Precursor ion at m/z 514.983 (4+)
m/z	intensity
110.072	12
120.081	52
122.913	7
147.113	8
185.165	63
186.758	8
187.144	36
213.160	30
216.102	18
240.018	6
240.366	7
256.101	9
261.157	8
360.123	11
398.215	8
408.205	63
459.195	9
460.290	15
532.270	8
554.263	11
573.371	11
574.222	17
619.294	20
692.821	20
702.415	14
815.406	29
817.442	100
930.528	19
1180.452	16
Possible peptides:
1. PDM(ox)VDVFMDHLDIDHNK [likely, 75%]
2. P(ox)DMVDVFMDHLDIDHNK [unlikely, 20%]
Source protein: Filaggrin (FLG, P20930); Protein positions: 51-67; Taxon: Homo sapiens; Neutral mass: 2055.903 Da
Peak identities (top candidate): [(147.113, "y1"), (261.157, "y2"), (398.215, "y3"), (619.294, "y10²⁺"), (692.821, "y11²⁺"), (360.123, "b3"), (459.195, "b4"), (574.222, "b5"), (110.072, "immonium H"), (120.081, "immonium F")]

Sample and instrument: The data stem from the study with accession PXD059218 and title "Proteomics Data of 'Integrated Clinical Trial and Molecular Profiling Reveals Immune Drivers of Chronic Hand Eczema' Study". The sample was prepared from Homo sapiens. The proteins were cleaved with trypsin. Peptides were fragmented with HCD and the spectra were recorded on Orbitrap Exploris 480.